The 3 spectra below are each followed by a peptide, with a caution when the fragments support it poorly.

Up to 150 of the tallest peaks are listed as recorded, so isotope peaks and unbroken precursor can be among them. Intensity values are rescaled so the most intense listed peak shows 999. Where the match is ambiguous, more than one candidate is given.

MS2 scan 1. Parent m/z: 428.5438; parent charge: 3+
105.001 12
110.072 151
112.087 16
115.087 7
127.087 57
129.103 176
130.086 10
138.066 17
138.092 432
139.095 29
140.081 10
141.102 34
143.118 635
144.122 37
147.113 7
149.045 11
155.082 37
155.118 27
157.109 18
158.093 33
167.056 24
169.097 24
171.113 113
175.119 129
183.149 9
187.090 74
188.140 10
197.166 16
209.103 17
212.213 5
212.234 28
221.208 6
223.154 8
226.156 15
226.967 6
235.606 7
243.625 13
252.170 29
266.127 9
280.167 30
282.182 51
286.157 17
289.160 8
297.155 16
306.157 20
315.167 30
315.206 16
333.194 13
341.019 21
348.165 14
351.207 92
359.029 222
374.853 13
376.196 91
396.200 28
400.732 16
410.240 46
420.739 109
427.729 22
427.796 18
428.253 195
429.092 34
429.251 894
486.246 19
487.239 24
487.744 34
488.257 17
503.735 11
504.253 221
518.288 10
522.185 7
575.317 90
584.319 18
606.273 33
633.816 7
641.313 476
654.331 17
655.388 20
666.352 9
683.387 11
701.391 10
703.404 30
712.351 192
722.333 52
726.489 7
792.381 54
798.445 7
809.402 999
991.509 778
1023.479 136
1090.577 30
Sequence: KYQM(ox)NKEGNR [low, 60%]
Identified fragments:
immonium R-NH3	112.087
y1-H2O+	157.109
y1-NH3+	158.093
y1+	175.119
y2+	289.160
b6-H2O++	396.200
b6-NH3+	792.381
b6+	809.402

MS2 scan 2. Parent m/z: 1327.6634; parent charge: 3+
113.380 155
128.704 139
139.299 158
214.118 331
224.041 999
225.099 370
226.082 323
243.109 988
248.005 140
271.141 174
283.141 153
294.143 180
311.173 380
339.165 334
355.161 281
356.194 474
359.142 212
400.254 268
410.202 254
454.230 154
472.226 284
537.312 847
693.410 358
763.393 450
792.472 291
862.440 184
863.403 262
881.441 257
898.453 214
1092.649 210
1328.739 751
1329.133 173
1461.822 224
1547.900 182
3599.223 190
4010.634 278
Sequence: QNIADGVTVPSC[+71.0371]INYITGPSNSADIEMDLVVGVHGPVK [low, 60%]
Identified fragments:
b2-H2O+	225.099
b2-NH3+	226.082
b2+	243.109
b3-NH3+	339.165
b3+	356.194
y4+	400.254
b4-NH3+	410.202
internal-PSC[+71.0371]I	472.226
y5+	537.312
y7+	693.410
y8+	792.472
b9-NH3+	881.441
b9+	898.453

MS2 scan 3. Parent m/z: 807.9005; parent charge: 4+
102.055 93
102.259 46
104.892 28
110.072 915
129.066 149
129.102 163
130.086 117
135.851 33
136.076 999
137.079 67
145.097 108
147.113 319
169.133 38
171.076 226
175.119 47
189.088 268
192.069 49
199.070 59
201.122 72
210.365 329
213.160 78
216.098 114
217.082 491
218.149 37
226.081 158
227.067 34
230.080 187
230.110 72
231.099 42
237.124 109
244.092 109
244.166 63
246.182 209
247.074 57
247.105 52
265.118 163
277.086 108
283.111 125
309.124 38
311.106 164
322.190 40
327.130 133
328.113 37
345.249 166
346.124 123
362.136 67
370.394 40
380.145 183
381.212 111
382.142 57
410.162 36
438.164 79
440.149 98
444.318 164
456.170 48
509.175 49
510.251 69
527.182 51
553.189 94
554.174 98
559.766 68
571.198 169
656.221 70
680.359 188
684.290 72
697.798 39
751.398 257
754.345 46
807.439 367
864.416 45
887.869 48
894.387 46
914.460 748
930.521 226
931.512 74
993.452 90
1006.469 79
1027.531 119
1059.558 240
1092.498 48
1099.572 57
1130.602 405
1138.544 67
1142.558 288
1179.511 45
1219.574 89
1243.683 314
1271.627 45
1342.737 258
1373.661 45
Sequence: TDYM(ox)EPVTHTESGTAHIVLAEGDNSIVVVK [fairly high, 90%]
Identified fragments:
immonium E	102.055
immonium H	110.072
y1-H2O+	129.102
y1-NH3+	130.086
immonium Y	136.076
immonium Y M+1	137.079
y1+	147.113
a2+	189.088
b2-H2O+	199.070
internal-VT	201.122
internal-IV	213.160
b2+	217.082
internal-TE	231.099
y2+	246.182
internal-M(ox)E	277.086
internal-YM(ox)-CO	283.111
internal-YM(ox)	311.106
y3+	345.249
b3-H2O+	362.136
b3+	380.145
internal-YM(ox)E	440.149
y4+	444.318
b4-H2O+	509.175
b4+	527.182
b5+	656.221
y9+	930.521
b18++	993.452
y10+	1059.558
y11+	1130.602
y12+	1243.683
y13+	1342.737

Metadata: The biological material was derived from Bacillus subtilis subsp. subtilis str. 168. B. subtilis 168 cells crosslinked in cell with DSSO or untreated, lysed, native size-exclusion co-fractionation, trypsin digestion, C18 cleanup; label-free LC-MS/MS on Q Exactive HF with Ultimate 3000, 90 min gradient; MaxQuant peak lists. The enzyme used for digestion was trypsin.